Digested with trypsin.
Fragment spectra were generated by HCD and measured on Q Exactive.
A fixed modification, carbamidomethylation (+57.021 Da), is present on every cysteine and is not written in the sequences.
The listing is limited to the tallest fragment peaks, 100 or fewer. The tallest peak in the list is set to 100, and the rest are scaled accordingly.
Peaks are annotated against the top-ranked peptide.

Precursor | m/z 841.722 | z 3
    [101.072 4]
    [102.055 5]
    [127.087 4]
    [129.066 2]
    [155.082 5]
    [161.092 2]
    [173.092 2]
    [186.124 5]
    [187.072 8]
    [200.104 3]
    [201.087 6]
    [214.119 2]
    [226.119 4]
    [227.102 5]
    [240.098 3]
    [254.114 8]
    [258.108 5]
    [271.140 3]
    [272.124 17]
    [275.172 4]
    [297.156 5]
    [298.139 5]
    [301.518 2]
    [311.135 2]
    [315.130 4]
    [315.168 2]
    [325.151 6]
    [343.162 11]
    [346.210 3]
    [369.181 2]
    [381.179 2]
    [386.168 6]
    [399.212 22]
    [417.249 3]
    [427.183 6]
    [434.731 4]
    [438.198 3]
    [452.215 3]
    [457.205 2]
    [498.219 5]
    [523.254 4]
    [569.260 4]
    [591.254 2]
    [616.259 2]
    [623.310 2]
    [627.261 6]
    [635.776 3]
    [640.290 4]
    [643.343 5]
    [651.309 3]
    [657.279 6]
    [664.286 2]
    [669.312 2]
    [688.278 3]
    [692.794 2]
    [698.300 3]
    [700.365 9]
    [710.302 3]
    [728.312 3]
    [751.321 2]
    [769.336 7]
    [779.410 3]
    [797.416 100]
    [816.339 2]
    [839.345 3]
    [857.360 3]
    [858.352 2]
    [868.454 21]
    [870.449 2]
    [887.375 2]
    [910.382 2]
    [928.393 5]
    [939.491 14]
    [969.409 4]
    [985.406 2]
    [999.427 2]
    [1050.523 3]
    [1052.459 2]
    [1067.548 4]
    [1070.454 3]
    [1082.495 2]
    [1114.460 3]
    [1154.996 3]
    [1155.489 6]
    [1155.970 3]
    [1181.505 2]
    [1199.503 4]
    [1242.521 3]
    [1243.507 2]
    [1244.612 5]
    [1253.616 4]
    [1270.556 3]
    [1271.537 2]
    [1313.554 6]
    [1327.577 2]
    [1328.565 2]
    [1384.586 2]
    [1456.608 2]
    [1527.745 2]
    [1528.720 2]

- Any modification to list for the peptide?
  No modification to report.

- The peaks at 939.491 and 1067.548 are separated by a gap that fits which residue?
  The observed gap, 128.057, agrees with the residue mass of glutamine (Q), 128.059.

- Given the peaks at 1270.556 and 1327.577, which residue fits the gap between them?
  Gap 57.021: glycine (G), residue mass 57.021.

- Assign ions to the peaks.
  - 275.172: y3 +GAK
- 346.210: y4 +A
- 417.249: y5 +A
- 643.343: y7 +PE
- 700.365: y8 +G
- 797.416: y9 +P
- 399.212: y9 2+
- 868.454: y10 +A
- 434.731: y10 2+
- 939.491: y11 +A
- 1067.548: y12 +Q
- 1253.616: y14 +GE
- 201.087: b2 +EA
- 272.124: b3 +A
- 343.162: b4 +A
- 569.260: b6 +PE
- 640.290: b7 +A
- 769.336: b8 +E
- 969.409: b10 +AE
- 1070.454: b11 +T
- 1199.503: b12 +E
- 1270.556: b13 +A
- 1327.577: b14 +G
- 1456.608: b15 +E
- 779.410: y9-H2O
- 1050.523: y12-NH3
- 1082.495: y23-NH3 2+
- 254.114: b3-H2O
- 325.151: b4-H2O
- 751.321: b8-H2O
- 1052.459: b11-H2O
- 1181.505: b12-H2O
- 102.055: a1
- 173.092: a2
- 315.168: a4
- 127.087: int(PG-CO)
- 129.066: int(AG)
- 155.082: int(PG)
- 187.072: int(GE)
- 200.104: int(QA)
- 214.119: int(AAA)
- 226.119: int(APG)
- 227.102: int(PE)
- 240.098: int(EQ-H2O)
- 258.108: int(EQ)
- 271.140: int(QAA)
- 297.156: int(AAPG)
- 298.139: int(APE)
- 315.130: int(GEQ)
- 381.179: int(PGPE)
- 386.168: int(AGEQ)
- 427.183: int(PEAE)
- 452.215: int(PGPEA)
- 498.219: int(PEAEA)
- 523.254: int(PGPEAA)
- 627.261: int(PEAEAE)
- 101.072: immonium Q

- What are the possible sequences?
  {"EAAAPEAEAETEAGEQAAPGPEAAGAK": "99%"}

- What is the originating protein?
  ATP-dependent RNA helicase (DDX18, A0A8V0ZNU6, Gallus gallus), residues 54 to 80.